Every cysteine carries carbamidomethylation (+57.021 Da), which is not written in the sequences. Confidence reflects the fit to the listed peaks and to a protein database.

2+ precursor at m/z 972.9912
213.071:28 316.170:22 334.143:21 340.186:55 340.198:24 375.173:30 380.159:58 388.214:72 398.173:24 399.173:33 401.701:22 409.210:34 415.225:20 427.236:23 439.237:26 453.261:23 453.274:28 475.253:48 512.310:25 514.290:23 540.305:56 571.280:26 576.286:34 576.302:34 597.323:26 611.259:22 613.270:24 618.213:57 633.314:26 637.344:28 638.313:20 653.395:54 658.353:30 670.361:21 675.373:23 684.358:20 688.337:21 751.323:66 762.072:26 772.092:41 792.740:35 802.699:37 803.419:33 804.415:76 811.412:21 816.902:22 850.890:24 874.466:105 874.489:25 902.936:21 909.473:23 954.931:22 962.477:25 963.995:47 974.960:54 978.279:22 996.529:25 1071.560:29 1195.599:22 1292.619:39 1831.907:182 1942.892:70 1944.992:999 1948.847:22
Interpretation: IPEISIADMTAQVTSPSGK, very strong, 99%
Elemental formula: C83H141N21O30S; Intensity explained: 57%; Cleavages seen: 11 of 18; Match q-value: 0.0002; Measured neutral mass: 1943.968 Da
What each peak is: b3 (340.186), y4 (388.214), b4 (453.274), y5 (475.253), a5 (512.310), b5 (540.305), y6 (576.302), b6 (653.395), y7-NH3 (658.353), y7 (675.373), y8 (803.419), y9 (874.466), precursor-H2O^2 (963.995), b10 (1071.560), y13 (1292.619), y18 (1831.907), precursor (1944.992)

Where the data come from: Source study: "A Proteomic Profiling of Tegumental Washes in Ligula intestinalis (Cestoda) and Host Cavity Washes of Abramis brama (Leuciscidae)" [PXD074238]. Sample details: extract: PBS wash with protease inhibitors. Peptides were generated by digestion with trypsin. Run on timsTOF Pro.